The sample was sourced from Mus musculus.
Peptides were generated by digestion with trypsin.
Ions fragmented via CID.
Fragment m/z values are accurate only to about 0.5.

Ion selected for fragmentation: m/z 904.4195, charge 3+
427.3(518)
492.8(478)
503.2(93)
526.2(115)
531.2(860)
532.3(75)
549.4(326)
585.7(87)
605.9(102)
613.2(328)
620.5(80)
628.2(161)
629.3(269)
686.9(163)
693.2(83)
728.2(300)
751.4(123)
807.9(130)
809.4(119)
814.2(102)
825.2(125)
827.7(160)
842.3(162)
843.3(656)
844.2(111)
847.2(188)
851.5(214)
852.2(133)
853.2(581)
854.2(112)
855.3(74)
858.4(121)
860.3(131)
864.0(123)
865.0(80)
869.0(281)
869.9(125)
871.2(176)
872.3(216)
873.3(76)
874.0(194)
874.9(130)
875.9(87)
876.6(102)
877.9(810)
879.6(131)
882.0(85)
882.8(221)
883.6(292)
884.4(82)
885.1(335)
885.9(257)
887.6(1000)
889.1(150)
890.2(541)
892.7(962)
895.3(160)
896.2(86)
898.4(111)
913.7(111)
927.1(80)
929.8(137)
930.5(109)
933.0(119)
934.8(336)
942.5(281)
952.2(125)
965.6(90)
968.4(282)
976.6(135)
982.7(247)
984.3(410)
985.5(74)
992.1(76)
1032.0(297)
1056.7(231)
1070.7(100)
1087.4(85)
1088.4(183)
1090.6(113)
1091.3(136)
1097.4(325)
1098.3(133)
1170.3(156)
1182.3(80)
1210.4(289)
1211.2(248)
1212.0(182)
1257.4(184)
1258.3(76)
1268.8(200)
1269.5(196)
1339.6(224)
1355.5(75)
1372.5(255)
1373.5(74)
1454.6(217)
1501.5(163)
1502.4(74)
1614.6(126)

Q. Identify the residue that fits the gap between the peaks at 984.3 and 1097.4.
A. The gap is 113.1, which matches leucine or isoleucine (L/I), residue mass 113.1.

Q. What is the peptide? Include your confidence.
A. (+229.16)-DGEPPQMLLEDSNNVDDSVHDR (confident, 99%)

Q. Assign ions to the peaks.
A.
y3 427.3
b7 2+ 492.8
a3 503.2
y4 526.2
b3 531.2
b3 M+1 532.3
b8 2+ 549.4
y5 613.2
b4 628.2
y11 2+ 629.3
y12 2+ 686.9
y6 728.2
y13 2+ 751.4
y14 2+ 807.9
y7-H2O or a6 825.2
y7 843.3
y7 M+1 844.2
b6 853.2
b6 M+1 854.2
b14 2+ 885.1
parent-H2O 3+ 898.4
y16 2+ 929.8
b15 2+ 934.8
y8 942.5
b7 984.3
b7 M+1 985.5
y19 2+ 1091.3
b8 1097.4
b8 M+1 1098.3
y10 1170.3
b9 1210.4
b9 M+1 1211.2
y11 1257.4
y11 M+1 1258.3
b10 1339.6
y12-NH3 1355.5
y12 1372.5
y12 M+1 1373.5
b11 1454.6
y13 1501.5
y13 M+1 1502.4
y14 1614.6

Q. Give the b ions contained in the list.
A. b3, b4, b6, b7, b8, b9, b10, b11, b14 and b15.